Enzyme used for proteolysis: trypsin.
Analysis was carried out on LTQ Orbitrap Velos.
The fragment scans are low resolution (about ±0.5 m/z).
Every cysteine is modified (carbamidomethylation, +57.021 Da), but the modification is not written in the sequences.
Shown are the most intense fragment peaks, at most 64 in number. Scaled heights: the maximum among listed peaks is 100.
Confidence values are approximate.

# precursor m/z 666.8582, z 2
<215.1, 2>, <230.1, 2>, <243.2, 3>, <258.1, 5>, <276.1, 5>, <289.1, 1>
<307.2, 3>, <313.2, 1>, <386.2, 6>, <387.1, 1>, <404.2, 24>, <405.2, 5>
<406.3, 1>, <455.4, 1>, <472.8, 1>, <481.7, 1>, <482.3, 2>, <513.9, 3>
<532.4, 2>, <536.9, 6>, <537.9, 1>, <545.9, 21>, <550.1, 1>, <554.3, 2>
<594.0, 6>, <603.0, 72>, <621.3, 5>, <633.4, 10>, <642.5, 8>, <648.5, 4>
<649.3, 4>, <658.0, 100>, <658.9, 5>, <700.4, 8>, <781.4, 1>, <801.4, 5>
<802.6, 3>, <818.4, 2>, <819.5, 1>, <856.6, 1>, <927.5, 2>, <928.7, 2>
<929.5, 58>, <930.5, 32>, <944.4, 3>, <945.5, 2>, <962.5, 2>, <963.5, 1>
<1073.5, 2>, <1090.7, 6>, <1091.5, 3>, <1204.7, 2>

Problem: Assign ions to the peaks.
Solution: 307.2 is y2 +CK, 404.2 is y3 +P, 532.4 is y4 +K, 700.4 is y6 +PA, 927.5 is y8 +AR, 1090.7 is y9 +Y, 545.9 is y9++, 243.2 is b2 +IE, 633.4 is b5 +YAR, 801.4 is b7 +PA, 929.5 is b8 +K, 513.9 is b9++ +P, 386.2 is y3-H2O, 658.0 is precursor-H2O++, 405.2 is y3 isotope, 802.6 is b7 isotope, 928.7 is y8 isotope, 930.5 is b8 isotope, 1091.5 is y9 isotope

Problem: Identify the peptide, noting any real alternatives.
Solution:
* IEYARPAKPCK	0.99

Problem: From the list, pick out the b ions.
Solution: b2, b5, b7, b8 and b9.

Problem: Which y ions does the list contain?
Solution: y2, y3, y4, y6, y8 and y9.